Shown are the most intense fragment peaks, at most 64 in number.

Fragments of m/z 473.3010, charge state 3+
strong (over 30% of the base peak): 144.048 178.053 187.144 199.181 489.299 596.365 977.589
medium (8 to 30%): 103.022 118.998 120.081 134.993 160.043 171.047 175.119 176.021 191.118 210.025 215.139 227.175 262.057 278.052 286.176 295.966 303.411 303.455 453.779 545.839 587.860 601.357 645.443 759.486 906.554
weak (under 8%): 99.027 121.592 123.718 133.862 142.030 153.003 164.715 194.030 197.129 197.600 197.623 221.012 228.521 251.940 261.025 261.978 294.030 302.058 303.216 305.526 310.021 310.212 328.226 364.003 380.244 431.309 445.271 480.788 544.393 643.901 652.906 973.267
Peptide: LLTIAFNTLKKR [0.99]
Mods: none
Monoisotopic mass: 1416.8817 Da
Error: -0.4 ppm
Matched intensity: 55%
Bonds covered: 11 of 11
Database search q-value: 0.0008
Protein: Large ribosomal subunit protein eL14 (RpL14, Q95ZE8)
Position in protein: 122-133
Protein's organism: Drosophila virilis
Assigned peaks: y1 = 175.119 | y2 = 303.216 | y3 = 431.309 | y4 = 544.393 | y5 = 645.443 | y6 = 759.486 | y6 2+ = 380.244 | y7 = 906.554 | y7 2+ = 453.779 | y8 = 977.589 | y8 2+ = 489.299 | y9 2+ = 545.839 | y10 2+ = 596.365 | y11 2+ = 652.906 | b2 = 227.175 | b3 = 328.226 | y7-NH3 2+ = 445.271 | y8-NH3 2+ = 480.788 | y11-H2O 2+ = 643.901 | b3-H2O = 310.212 | a2 = 199.181 | LT-CO internal = 187.144 | LT-H2O internal = 197.129 | LT internal = 215.139 | TIA internal = 286.176 | Imm-F = 120.081

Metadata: The sample comes from Drosophila virilis. FLAG pull-down; on-bead trypsin digestion, reduction, alkylation, desalting; Ultimate 3000 nanoLC, 15 cm ReproSil C18-AQ column, 50-min acetonitrile gradient; Q Exactive HF, data-dependent top-10 acquisition, label-free. Recorded for this sample: treatment: FLAG pull-down of MSL2vir-FLAG; extract: anti-FLAG affinity purification, on-bead tryptic digest. Peptides were generated by digestion with trypsin. Instrument: Q Exactive HF; fragmentation: HCD.